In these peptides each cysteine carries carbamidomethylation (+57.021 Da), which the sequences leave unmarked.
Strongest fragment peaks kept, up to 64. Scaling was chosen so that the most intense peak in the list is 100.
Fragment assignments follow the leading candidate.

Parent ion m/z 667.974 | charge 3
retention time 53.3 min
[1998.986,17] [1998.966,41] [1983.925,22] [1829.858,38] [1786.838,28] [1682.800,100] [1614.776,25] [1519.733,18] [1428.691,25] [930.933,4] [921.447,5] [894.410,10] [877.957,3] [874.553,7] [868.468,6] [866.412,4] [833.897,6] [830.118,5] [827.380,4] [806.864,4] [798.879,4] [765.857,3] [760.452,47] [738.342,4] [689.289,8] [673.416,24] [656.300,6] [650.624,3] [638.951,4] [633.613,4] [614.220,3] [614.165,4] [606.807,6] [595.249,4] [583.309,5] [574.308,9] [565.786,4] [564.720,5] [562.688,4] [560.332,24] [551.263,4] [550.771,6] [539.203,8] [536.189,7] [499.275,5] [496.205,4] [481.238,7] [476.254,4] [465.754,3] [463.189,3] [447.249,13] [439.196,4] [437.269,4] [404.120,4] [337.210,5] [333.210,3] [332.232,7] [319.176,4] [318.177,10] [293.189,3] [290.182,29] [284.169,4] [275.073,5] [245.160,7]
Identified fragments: y3 +SVK 333.210 | y8 868.468 | y11(2+) +LCA 606.807 | y13 +TD 1428.691 | y14 +W 1614.776 | y16 +GD 1786.838 | y14-H2O(2+) 798.879
Candidates, best first:
- SQGDWTDLCAGPHLMSVK: weak

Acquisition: Protease: trypsin.